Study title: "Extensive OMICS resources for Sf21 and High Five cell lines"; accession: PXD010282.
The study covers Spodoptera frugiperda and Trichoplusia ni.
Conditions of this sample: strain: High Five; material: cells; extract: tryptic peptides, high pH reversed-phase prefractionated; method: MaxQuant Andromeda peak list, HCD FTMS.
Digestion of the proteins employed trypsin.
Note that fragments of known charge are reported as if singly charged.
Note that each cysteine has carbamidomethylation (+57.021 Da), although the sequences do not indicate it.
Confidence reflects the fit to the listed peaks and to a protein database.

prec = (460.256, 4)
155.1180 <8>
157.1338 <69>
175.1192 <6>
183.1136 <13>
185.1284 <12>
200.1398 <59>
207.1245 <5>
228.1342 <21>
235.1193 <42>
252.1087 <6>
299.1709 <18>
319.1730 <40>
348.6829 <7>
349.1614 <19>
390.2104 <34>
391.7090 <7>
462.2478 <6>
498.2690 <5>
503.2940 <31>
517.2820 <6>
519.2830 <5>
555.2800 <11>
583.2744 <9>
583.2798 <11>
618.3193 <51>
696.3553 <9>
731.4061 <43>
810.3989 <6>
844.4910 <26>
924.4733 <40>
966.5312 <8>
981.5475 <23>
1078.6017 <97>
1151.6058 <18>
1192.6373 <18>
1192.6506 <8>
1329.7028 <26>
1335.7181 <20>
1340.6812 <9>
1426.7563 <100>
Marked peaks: 175.1192 [y1], 319.1730 [y3], 390.2104 [y4], 503.2940 [y5], 618.3193 [y6], 731.4061 [y7], 844.4910 [y8], 981.5475 [y9], 1078.6017 [y10], 1192.6373 [y11], 1329.7028 [y12], 1426.7563 [y13], 185.1284 [b2], 299.1709 [b3], 1335.7181 [b12], 157.1338 [a2], 200.1398 [int IN-28], 207.1245 [int PH-28], 228.1342 [int IN], 235.1193 [int PH], 252.1087 [int HN], 349.1614 [int PHN], 462.2478 [int NLPH], 583.2744 [int PHNPH], 696.3553 [int PHNPHL]
Best match: AINLPHNPHLIDLAGSR
Confidence: 0.99
Modified residues: none
Chemical formula: C81H132N26O23
Observed mass: 1836.995 Da